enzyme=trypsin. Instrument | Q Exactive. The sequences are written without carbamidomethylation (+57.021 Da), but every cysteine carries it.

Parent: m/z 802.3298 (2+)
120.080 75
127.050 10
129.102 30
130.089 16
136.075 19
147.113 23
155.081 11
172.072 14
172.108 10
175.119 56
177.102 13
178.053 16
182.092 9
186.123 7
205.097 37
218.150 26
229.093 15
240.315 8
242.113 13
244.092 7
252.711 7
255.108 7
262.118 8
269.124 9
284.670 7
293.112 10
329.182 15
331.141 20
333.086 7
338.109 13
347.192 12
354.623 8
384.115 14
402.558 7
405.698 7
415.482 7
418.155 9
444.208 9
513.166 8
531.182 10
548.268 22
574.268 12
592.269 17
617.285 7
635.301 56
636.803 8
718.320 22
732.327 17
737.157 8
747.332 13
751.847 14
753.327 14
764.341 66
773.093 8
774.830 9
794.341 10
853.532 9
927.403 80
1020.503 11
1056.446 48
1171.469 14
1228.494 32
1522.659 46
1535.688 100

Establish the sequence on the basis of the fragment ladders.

The precursor is at m/z 802.3298, its charge is 2+, and its neutral mass is 1602.645 Da.

Beginning at water plus a proton (19.018), read the y ions from the C-terminus:
y1 147.113: +128.095 = K
y2 218.150: +71.037 = A
y3 347.192: +129.042 = E
y5 548.268: +201.076 = a gap that could be N + S
y6 635.301: +87.033 = S
y7 764.341: +129.040 = E
y8 927.403: +163.062 = Y
y9 1056.446: +129.043 = E
y10 1171.469: +115.023 = D
y11 1228.494: +57.025 = G
The whole peptide (MH+) lies 375.16 above the last y ion, matching a stretch that the mass alone does not identify

b series, N-terminal end first, starting from the mass of a proton (1.007):
b2 205.097: +204.090 = a gap that could be F + G
b3 262.118: +57.021 = G

b 262.118 plus y 1228.494 differs from the neutral mass plus two protons by 114.05 = N

Sequence with mass gaps: [204.090 Da]GNGDEYES[201.076 Da]EAK.

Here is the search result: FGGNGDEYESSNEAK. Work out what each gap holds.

204.090 = FG (calculated 204.090)
201.076 = SN (calculated 201.075)
Peptide mass: 1602.643 Da (calculated).

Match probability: 99%
Peak assignments: 120.080 [Imm-F], 129.102 [y1-H2O], 136.075 [Imm-Y], 147.113 [y1], 172.072 [GN internal], 177.102 [a2], 205.097 [b2], 218.150 [y2], 229.093 [GGN internal], 244.092 [NE internal], 262.118 [b3], 293.112 [EY internal], 329.182 [y3-H2O], 347.192 [y3], 418.155 [ESSN internal], 444.208 [y4-NH3], 531.182 [b6-NH3], 548.268 [y5], 617.285 [y6-H2O], 635.301 [y6], 764.341 [y7], 927.403 [y8], 1056.446 [y9], 1171.469 [y10], 1228.494 [y11]